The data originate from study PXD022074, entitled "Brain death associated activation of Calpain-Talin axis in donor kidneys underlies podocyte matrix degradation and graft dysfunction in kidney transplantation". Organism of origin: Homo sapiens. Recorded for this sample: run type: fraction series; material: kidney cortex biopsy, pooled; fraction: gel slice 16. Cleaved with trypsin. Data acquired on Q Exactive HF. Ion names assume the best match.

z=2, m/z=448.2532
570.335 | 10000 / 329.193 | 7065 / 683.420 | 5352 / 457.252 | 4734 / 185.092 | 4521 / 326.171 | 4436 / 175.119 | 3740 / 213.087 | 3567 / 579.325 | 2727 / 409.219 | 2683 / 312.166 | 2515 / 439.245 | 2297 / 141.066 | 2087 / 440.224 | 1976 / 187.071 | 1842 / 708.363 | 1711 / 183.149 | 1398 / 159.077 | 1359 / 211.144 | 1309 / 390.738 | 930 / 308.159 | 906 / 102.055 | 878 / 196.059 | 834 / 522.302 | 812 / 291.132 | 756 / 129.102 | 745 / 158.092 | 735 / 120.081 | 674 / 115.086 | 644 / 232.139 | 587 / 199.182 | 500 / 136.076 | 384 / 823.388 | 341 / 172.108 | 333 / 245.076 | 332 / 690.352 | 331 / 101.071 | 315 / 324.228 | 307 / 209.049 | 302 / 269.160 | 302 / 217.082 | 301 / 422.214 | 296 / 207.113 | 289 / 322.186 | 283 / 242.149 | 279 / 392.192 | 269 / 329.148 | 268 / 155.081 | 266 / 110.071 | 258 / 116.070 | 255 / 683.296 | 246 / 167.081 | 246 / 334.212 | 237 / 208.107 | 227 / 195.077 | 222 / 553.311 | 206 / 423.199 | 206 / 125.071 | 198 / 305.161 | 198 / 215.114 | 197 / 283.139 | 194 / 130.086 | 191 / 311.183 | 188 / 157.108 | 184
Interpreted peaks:
570.335	y5
329.193	y3
683.420	y6
457.252	y4
185.092	a2
326.171	b3
175.119	y1
213.087	b2
312.166	y3-NH3
439.245	prec-H2O^2+
440.224	y4-NH3
183.149	int PL-CO
211.144	int PL
390.738	y7^2+
308.159	b3-H2O
158.092	y1-NH3
232.139	y2
101.071	imm(Q)
324.228	int PLL
242.149	int LQ
155.081	int PG
195.077	b2-H2O
553.311	y5-NH3
215.114	y2-NH3
283.139	int QPG
311.183	y3-H2O
157.108	y1-H2O
Rank 1: DPLLQPGR - 99%
Theoretical neutral mass: 894.4923 Da
Bond coverage: 7 of 7
Precursor neutral mass: 894.492 Da
Residues whose order the peaks leave open: none